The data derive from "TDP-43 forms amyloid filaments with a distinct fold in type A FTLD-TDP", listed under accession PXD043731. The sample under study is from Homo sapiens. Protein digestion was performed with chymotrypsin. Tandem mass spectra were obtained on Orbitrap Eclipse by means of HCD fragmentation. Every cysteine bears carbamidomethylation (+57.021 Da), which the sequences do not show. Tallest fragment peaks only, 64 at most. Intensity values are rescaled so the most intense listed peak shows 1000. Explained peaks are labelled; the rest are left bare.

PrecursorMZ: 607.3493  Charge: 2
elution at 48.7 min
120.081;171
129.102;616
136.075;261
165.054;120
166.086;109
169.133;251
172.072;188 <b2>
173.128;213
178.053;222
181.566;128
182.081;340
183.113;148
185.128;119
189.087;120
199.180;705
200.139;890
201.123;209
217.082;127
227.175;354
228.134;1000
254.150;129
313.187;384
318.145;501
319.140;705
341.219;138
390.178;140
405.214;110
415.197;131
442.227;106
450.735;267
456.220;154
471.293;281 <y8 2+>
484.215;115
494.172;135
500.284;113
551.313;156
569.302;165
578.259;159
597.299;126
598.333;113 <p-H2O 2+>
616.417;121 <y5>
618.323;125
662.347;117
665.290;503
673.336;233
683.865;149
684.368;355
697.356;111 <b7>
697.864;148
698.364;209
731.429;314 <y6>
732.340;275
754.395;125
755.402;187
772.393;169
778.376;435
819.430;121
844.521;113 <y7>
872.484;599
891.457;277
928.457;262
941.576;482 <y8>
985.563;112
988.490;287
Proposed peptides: {"GNTPLDVIKTR": 0.85, "something else": 0.15}
Formula: C52H92N16O17; Calculated monoisotopic mass: 1212.6826 Da; Precursor mass error: +1.2 ppm; Share of listed intensity explained: 11%; Cleavages seen: 6 of 10; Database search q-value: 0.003; Order not shown by the fragments: G1-N2, I8-R11